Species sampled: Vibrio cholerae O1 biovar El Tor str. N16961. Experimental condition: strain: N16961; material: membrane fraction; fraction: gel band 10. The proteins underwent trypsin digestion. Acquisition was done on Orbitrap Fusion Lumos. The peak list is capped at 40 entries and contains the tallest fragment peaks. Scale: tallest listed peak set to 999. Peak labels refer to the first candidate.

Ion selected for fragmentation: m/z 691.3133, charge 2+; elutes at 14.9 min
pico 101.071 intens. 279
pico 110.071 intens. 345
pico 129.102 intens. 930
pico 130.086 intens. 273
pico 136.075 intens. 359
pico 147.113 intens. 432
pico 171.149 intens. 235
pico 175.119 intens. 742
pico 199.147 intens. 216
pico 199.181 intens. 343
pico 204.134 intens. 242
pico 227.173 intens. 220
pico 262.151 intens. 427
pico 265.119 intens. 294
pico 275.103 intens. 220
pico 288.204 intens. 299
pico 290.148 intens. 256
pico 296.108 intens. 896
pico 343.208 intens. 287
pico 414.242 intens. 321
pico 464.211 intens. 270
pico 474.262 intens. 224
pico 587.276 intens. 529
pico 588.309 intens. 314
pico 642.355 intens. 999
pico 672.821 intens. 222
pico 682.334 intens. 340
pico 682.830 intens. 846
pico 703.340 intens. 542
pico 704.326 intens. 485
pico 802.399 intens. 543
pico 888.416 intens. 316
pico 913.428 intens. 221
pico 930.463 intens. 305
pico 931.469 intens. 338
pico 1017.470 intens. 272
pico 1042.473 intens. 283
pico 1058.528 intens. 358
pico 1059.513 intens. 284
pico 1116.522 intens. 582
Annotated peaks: y(1) 175.119 | y(2) 288.204 | y(4) 474.262 | y(5) 588.309 | y(6) 703.340 | y(7) 802.399 | y(8) 930.463 | y(9) 1058.528 | y(8)-NH3 913.428 | a(2) 296.108 | imm. Q 101.071 | imm. Y 136.075 | y(8) iso1 931.469
Proposed peptide: C(+57.02)YQQVDNGELR [0.99]
Theoretical neutral mass: 1380.6092 Da | Precursor mass error: +2.0 ppm | Intensity explained: 34% | Bonds covered: 8 of 10 | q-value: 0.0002 | Taxon: Vibrio cholerae | Order not shown by the fragments: C1-Y2, G8-E9